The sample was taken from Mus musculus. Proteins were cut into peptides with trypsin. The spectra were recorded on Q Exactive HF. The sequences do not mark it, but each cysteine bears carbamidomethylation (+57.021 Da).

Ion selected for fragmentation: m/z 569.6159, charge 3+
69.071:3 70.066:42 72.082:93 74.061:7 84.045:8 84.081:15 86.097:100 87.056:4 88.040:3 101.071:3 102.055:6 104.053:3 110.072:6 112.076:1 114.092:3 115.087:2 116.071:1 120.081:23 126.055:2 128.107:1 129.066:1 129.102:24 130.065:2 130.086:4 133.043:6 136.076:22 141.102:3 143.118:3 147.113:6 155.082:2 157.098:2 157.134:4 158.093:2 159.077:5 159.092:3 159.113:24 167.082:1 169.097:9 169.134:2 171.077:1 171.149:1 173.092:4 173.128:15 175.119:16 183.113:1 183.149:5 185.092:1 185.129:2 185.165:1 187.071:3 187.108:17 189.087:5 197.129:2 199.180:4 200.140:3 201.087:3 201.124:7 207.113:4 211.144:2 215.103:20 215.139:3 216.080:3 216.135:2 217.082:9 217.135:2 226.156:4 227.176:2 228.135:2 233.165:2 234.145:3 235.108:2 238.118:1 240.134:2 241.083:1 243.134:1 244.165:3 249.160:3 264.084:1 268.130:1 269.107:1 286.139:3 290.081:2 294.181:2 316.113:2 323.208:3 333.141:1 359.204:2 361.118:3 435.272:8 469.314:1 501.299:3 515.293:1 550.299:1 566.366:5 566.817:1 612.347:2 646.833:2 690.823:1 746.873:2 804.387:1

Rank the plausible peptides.
* VDAECMPVVRDFLR 99%

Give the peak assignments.
70.066: imm(P)
72.082: imm(V)
84.045: imm(E-H2O)
86.097: imm(L/I)
88.040: imm(D)
102.055: imm(E)
104.053: imm(M)
120.081: imm(F)
133.043: imm(C(cam))
158.093: y1-NH3
159.077: DA-CO internal
169.134: PV-CO internal
173.092: AE-CO internal
175.119: y1
187.071: DA internal
187.108: a2
197.129: PV internal
201.087: AE internal
215.103: b2
268.130: b3-H2O
286.139: b3
290.081: EC internal
316.113: DAE internal
361.118: AEC internal
435.272: y3
501.299: y8 2+
550.299: y4
566.817: y9 2+
646.833: y10 2+
746.873: y12 2+
804.387: y13 2+

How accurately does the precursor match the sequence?
We calculate m/z 569.6166, so the error is -1.2 ppm.

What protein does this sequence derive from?
Galectin-3-binding protein (Lgals3bp, Q07797), residues 197 to 210.

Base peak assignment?
m/z 86.097 is due to imm(L/I), that is, the immonium ion of leucine or isoleucine.

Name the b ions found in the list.
b2 and b3.